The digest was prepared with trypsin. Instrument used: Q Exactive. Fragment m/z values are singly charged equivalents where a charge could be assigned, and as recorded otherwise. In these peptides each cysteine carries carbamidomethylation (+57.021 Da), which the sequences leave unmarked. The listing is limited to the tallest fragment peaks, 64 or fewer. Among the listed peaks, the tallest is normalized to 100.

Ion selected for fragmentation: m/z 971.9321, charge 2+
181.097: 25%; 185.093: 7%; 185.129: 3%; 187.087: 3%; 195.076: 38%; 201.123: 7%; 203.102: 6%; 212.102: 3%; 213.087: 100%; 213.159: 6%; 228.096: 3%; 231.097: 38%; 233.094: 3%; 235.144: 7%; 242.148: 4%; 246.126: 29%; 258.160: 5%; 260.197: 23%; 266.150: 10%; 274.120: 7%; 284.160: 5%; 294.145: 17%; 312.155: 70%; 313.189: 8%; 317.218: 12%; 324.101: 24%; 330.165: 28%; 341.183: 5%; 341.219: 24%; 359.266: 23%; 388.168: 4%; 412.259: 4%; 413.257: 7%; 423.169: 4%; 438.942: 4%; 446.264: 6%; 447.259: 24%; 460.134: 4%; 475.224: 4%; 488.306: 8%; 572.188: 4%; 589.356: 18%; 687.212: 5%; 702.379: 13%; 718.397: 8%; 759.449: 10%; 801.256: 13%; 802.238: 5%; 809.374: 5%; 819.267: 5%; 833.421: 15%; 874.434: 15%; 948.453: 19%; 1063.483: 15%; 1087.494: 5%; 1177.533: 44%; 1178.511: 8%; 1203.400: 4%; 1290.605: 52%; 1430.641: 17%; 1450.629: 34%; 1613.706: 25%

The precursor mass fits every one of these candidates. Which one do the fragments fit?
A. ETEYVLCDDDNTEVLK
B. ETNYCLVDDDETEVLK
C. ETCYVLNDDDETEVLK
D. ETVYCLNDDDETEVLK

Answer: D

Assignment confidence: 0.99
Peak labels:
| m/z | ion |
|---|---|
| 260.197 | y2 |
| 359.266 | y3 |
| 488.306 | y4 |
| 589.356 | y5 |
| 718.397 | y6 |
| 833.421 | y7 |
| 948.453 | y8 |
| 1063.483 | y9 |
| 1177.533 | y10 |
| 1290.605 | y11 |
| 1450.629 | y12 |
| 1613.706 | y13 |
| 231.097 | b2 |
| 330.165 | b3 |
| 213.087 | b2-H2O |
| 312.155 | b3-H2O |
| 475.224 | b4-H2O |
| 203.102 | a2 |
| 201.123 | internal TV |
| 213.159 | internal VL |
| 246.126 | internal CL-CO |
| 274.120 | internal CL |
| 324.101 | internal YC |
| 388.168 | internal CLN |
| 423.169 | internal VYC |
| 460.134 | internal NDDD |